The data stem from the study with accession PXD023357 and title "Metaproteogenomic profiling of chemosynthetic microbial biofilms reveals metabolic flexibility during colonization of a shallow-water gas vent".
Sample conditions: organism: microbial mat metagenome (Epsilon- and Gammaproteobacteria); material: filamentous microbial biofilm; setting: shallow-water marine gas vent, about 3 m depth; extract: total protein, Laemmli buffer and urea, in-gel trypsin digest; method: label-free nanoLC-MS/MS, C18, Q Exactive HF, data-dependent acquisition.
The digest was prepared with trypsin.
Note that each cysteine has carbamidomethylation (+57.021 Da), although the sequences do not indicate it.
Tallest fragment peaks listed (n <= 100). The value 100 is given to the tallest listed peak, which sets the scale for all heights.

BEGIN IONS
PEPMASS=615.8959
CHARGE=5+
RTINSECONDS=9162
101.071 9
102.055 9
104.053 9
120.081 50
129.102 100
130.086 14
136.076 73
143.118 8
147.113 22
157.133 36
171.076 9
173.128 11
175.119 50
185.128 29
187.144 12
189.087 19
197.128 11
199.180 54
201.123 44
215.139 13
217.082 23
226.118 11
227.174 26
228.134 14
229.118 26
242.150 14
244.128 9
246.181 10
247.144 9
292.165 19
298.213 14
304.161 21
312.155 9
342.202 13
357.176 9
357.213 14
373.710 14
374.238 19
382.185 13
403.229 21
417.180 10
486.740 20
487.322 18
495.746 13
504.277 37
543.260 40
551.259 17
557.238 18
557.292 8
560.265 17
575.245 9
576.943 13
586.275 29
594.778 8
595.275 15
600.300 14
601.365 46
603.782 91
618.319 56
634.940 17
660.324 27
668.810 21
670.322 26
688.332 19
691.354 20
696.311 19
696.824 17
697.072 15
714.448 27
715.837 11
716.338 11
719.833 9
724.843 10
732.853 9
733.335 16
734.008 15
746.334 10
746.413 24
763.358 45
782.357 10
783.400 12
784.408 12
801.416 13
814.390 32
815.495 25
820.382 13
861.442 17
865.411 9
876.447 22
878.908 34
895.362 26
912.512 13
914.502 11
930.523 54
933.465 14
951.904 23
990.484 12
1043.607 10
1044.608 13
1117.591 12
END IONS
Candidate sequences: no peptide assigned
Measured neutral mass: 3074.443 Da